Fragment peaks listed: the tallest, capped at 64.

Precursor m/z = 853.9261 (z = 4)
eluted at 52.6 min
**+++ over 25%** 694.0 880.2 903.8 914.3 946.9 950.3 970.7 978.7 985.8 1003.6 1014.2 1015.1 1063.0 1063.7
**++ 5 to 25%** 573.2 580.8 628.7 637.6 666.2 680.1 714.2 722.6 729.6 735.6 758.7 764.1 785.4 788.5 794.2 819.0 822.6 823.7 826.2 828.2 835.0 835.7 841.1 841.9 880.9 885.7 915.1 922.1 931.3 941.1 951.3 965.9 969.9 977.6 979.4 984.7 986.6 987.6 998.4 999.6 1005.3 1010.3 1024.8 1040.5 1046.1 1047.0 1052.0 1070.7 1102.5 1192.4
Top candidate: YNQLLRIEDQLAETAQYH[Carbamidomethyl]GINSFYNLNK
Estimated probability: 0.45
Runners-up: YNQLLRIEDQLAE[Carbamidomethyl]TAQYHGINSFYNLNK - 0.20
The doubt is over which residue is modified.
Fragment assignments (best match): y(15)^2 (914.3), y(16)^2 (978.7), y(17)^2 (1014.2), y(18)^2 (1070.7), y(20)^2 (1192.4), b(6) (788.5), b(11)^2 (694.0), b(15)^2 (880.2)

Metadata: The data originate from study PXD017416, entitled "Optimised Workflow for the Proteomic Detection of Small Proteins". The sample was taken from Bacillus subtilis subsp. subtilis str. 168. The sample: strain: 168 trp+; material: cells (intracellular proteins); extract: Lys-C digest; method: LTQ Orbitrap Elite, CID. The fragmentation method was CID. Fragment m/z values are accurate only to about 0.5.